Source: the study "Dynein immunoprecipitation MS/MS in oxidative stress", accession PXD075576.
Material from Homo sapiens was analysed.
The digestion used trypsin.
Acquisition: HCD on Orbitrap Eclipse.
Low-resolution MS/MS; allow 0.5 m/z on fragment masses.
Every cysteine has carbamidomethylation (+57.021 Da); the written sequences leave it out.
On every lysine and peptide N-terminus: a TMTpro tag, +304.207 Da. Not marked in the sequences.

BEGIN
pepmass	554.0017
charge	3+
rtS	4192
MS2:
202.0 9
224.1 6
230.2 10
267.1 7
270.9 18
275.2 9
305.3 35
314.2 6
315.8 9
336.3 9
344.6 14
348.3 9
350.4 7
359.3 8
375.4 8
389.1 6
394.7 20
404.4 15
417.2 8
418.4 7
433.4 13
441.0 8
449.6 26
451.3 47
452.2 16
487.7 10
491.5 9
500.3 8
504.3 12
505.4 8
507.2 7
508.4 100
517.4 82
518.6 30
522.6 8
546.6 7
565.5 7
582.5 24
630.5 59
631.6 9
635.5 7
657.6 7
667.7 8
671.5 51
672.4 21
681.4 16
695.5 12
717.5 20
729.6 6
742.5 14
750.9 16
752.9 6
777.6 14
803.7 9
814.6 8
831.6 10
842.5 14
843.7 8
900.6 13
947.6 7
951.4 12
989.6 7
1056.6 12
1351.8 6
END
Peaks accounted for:
508.4,y2
517.4,b2
630.5,b3
671.5,y3
451.3,y1
672.4,y3 isotope
717.5,b4
452.2,y1 isotope
404.4,b1
742.5,y4
433.4,y1-H2O
900.6,b6-H2O
831.6,b5
336.3,y3++
631.6,b3 isotope
315.8,b3++
359.3,b4++
814.6,b5-NH3
989.6,b7
Potential peptides:
- VIISNSAYGK, confident, 99%
Mods: only the fixed ones; Molecular formula: C63[13C]14H128N14[15N]4O21; Precursor mass error: -1.2 ppm; Bonds covered: 9 of 9; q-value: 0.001; Protein match: Putative GTP-binding protein 6 (GTPBP6, O43824); Protein positions: 500-509; Taxon: Homo sapiens; Neutral mass: 1658.983 Da; Stretches of unproven order: none